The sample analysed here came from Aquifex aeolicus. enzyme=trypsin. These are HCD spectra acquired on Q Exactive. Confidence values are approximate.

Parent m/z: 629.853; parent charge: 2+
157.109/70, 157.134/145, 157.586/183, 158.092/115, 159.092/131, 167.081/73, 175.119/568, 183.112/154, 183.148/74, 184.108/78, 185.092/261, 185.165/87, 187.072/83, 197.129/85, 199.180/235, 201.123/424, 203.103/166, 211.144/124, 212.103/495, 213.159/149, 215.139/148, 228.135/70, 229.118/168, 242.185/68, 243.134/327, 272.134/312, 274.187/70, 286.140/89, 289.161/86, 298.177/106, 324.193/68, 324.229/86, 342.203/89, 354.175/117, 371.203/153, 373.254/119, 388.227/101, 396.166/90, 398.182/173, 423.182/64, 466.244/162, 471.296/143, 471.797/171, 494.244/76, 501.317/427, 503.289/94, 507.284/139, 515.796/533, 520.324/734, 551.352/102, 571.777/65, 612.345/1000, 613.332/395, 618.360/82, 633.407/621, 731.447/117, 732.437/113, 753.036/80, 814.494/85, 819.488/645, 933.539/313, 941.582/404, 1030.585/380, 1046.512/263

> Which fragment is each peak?
ion	m/z
y4	520.324
y6	819.488
y5	633.407
y1	175.119
y8++	515.796
a2	201.123
y8	1030.585
y7	933.539
int. PNW	398.182
b2	229.118
y8-NH3++	507.284
immonium W	159.092
y3	373.254
y1-NH3	158.092
a3	298.177
y2	274.187
y1-H2O	157.109

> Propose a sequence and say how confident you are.
LDPNWIFVVR
Match confidence: 99%

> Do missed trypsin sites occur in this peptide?
None present.

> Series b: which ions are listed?
b2.

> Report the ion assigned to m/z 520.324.
Identity of m/z 520.324: y4 - the last 4 residues (FVVR), charge 1+.